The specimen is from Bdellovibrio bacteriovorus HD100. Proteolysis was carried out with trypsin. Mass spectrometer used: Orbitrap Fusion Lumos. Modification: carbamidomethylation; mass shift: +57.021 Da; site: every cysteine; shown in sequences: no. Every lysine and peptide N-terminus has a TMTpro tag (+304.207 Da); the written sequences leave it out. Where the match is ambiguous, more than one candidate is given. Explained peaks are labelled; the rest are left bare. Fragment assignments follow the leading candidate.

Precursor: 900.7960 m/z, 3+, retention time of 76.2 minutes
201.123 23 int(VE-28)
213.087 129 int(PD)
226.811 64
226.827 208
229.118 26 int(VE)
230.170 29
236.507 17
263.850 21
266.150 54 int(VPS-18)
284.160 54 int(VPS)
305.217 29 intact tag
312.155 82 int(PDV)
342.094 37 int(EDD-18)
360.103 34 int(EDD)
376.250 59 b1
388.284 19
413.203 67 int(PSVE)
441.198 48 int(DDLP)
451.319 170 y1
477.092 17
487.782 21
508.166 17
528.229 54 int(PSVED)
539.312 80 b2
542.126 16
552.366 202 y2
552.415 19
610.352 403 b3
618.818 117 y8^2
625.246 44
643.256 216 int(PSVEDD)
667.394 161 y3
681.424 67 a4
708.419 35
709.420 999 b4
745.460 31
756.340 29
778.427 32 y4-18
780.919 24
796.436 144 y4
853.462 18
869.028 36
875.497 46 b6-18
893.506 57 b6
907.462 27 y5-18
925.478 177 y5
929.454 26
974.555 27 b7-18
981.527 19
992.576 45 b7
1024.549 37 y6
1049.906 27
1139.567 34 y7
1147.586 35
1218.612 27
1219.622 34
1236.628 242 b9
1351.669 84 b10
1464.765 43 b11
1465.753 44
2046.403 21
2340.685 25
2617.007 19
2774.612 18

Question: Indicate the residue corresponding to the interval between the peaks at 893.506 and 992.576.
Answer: A residue mass of 99.068, that of valine (V), matches the observed gap of 99.070.

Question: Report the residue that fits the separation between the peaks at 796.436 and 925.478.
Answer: It works out to 129.042, which fits glutamate (E) (residue mass 129.043).

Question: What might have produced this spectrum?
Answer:
1. AYAVPSVEDDLPDVEEDTK | 99%

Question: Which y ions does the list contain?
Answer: y1, y2, y3, y4, y5, y6, y7 and y8.

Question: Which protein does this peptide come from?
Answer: RNA polymerase sigma factor (rp32, Q6MI57), residues 68 to 86.